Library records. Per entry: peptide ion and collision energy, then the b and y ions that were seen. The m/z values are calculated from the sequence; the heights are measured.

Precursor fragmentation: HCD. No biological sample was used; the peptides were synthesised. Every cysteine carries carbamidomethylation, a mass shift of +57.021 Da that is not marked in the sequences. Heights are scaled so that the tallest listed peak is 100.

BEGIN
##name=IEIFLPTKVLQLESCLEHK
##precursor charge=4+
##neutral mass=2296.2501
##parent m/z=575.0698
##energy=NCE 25
mz | I | Annotation
147.113 | 2 | y1
243.134 | 53 | b2
284.172 | 2 | y2
356.218 | 5 | b3
387.184 | 3 | y6²⁺
413.214 | 1 | y3
451.705 | 2 | y7²⁺
503.286 | 4 | b4
508.247 | 3 | y8²⁺
526.298 | 2 | y4
561.303 | 26 | y14³⁺
572.277 | 2 | y9²⁺
598.998 | 19 | y15³⁺
616.370 | 4 | b5
628.819 | 2 | y10²⁺
641.892 | 3 | b11²⁺
648.020 | 19 | y16³⁺
678.353 | 4 | y11²⁺
685.715 | 100 | y17³⁺
686.329 | 2 | y5
728.729 | 40 | y18³⁺
742.401 | 3 | y12²⁺
773.361 | 12 | y6
792.924 | 3 | y13²⁺
841.451 | 73 | y14²⁺
897.993 | 21 | y15²⁺
902.404 | 6 | y7
971.527 | 19 | y16²⁺
1015.488 | 5 | y8
1041.634 | 1 | b9
END

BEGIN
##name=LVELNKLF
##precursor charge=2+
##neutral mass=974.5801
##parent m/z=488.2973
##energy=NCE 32
mz | I | Annotation
166.086 | 100 | y1
213.160 | 64 | b2
342.202 | 13 | b3
407.265 | 31 | y3
521.308 | 22 | y4
634.392 | 23 | y5
697.424 | 20 | b6
763.435 | 50 | y6
862.503 | 12 | y7
END

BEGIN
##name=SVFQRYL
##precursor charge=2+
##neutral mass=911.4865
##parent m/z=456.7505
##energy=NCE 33
mz | I | Annotation
132.102 | 9 | y1
187.108 | 13 | b2
363.700 | 4 | y5²⁺
451.266 | 12 | y3
579.325 | 30 | y4
618.336 | 2 | b5
726.393 | 100 | y5
END

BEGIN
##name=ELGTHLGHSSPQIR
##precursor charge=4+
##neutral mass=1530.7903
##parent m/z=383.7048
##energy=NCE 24
mz | I | Annotation
175.119 | 19 | y1
257.161 | 52 | y4²⁺
288.203 | 66 | y2
377.872 | 33 | y10³⁺
411.555 | 6 | y11³⁺
416.262 | 28 | y3
430.562 | 100 | y12³⁺
441.233 | 15 | y8²⁺
497.775 | 11 | y9²⁺
513.314 | 76 | y4
558.775 | 8 | b11²⁺
566.305 | 25 | y10²⁺
600.346 | 10 | y5
645.339 | 6 | y12²⁺
651.346 | 5 | b6
687.378 | 8 | y6
END

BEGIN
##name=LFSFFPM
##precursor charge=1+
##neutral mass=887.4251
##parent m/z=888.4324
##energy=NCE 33
mz | I | Annotation
247.111 | 100 | y2
261.160 | 45 | b2
348.192 | 33 | b3
394.180 | 25 | y3
495.260 | 14 | b4
END

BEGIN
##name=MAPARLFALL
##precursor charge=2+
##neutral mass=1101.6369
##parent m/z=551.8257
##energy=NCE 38
mz | I | Annotation
132.102 | 25 | y1
203.085 | 15 | b2
245.186 | 15 | y2
300.138 | 1 | b3
527.276 | 7 | b5
640.360 | 5 | b6
732.477 | 4 | y6
803.514 | 10 | y7
858.465 | 34 | b8
900.567 | 100 | y8
971.604 | 18 | y9
END

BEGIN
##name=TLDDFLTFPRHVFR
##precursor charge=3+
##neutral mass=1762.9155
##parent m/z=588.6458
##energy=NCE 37
mz | I | Annotation
175.119 | 36 | y1
215.139 | 23 | b2
322.187 | 3 | y2
406.238 | 2 | y6²⁺
445.193 | 2 | b4
479.772 | 6 | y7²⁺
530.296 | 11 | y8²⁺
558.315 | 11 | y4
586.838 | 18 | y9²⁺
592.261 | 2 | b5
660.372 | 73 | y10²⁺
717.886 | 37 | y11²⁺
775.399 | 100 | y12²⁺
831.941 | 6 | y13²⁺
END